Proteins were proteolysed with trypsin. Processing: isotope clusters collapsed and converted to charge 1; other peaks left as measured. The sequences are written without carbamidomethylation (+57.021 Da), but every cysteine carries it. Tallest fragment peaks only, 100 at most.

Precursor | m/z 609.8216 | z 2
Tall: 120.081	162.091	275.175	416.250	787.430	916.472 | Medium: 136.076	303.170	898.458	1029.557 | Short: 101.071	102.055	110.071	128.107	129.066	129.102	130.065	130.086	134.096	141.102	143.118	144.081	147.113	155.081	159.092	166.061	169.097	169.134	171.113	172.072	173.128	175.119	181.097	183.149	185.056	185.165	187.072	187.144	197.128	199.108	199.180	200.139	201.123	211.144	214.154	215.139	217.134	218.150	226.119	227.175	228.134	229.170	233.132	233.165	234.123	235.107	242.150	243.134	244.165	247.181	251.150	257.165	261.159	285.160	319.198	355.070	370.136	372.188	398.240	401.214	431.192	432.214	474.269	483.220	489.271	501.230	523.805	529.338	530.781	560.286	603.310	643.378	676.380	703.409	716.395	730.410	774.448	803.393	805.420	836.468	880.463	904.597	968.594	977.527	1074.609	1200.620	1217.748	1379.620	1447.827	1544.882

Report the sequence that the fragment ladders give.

The precursor's neutral mass is 1217.629 Da, given m/z 609.8216 and charge 2+.

y series (read from the C-terminus; start 19.018, water plus a proton):
y1 147.113: +128.095 = K
y2 218.150: +71.037 = A
y3 319.198: +101.048 = T
y4 416.250: +97.052 = P
y5 529.338: +113.088 = L/I
y6 643.378: +114.040 = N
y7 730.410: +87.032 = S
y8 787.430: +57.020 = G
y9 916.472: +129.042 = E
y10 1029.557: +113.085 = L/I
MH+ minus the last y ion: 189.08 = F with the terminal +42.01

b ladder, starting at 1.007 for a proton, read from the N-terminus:
b 303.170: +302.163 = an open gap
b 432.214: +129.044 = E
b 803.393: +371.179 = an open gap

Spectrum assigned to (ac)-FLEGSNLPTAK (calc. 1217.629 Da). The steps do not tell L from I, so the letters chosen there are not shown by the ladders.

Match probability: 0.85
Fragment matches: E immonium 102.055, F immonium 120.081, y1-H2O 129.102, y1-NH3 130.086, y1 147.113, a1 162.091, internal-PT-CO 171.113, internal-PT-H2O 181.097, internal-LP-CO 183.149, internal-EG 187.072, internal-PT 199.108, y2-H2O 200.139, y2-NH3 201.123, internal-LP 211.144, internal-LE-CO 215.139, y2 218.150, internal-NL 228.134, internal-LE 243.134, a2 275.175, b2-H2O 285.160, b2 303.170, y3 319.198, internal-GSNL 372.188, y4-H2O 398.240, y4 416.250, b3 432.214, y5 529.338, y6 643.378, y7 730.410, y8 787.430, b7 803.393, y9-H2O 898.458, y9 916.472, y10 1029.557